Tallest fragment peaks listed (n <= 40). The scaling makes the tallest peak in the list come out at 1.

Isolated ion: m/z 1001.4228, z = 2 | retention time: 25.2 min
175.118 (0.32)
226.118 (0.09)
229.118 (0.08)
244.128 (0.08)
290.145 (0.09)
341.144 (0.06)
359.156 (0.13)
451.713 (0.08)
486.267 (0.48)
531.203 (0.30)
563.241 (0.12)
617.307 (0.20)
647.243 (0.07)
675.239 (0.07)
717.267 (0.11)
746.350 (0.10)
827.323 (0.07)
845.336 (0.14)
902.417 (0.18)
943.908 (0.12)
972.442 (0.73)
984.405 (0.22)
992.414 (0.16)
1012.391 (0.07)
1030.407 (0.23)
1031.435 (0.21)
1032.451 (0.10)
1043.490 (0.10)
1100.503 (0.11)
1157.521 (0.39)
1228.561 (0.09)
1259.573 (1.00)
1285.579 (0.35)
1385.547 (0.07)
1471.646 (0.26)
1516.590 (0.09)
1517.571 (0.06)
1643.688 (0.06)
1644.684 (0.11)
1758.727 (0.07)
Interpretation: DKDGDGEGAGGAPEEMPVDR
ID confidence: 99%
Other possibilities: none close
Molecular formula: C79H124N24O35S | Calculated mass: 2000.8382 Da | Share of listed intensity explained: 70% | Protein: Retinoic acid receptor RXR-beta (RXRB, P28702) | Taxon: Homo sapiens | Measured neutral mass: 2000.831 Da | Residues whose order the peaks leave open: G4-D5, G6-E7, P13-E14, P17-V18
Ion assignments: y1 (175.118), b2-H2O (226.118), b2 (244.128), y2 (290.145), b3-H2O (341.144), b3 (359.156), y4 (486.267), b5 (531.203), y5 (617.307), b7 (717.267), y6 (746.350), b9-H2O (827.323), b9 (845.336), y19^2 (943.908), y8 (972.442), prec-H2O^2 (992.414), b12-H2O (1012.391), b12 (1030.407), y9 (1043.490), y10 (1100.503), y11 (1157.521), y12 (1228.561), y13 (1285.579), b15 (1385.547), y15 (1471.646), b16 (1516.590), y17 (1643.688), y17 M+1 (1644.684), y18 (1758.727)

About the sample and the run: Material from Homo sapiens was analysed. Experimental condition: strain: K562; treatment: none (nuclear proteome); extract: nuclear extract, FASP digest; method: label-free, SAX fractionation; fraction: SAX pH 3. Proteins were digested with trypsin. Spectra were acquired by HCD fragmentation.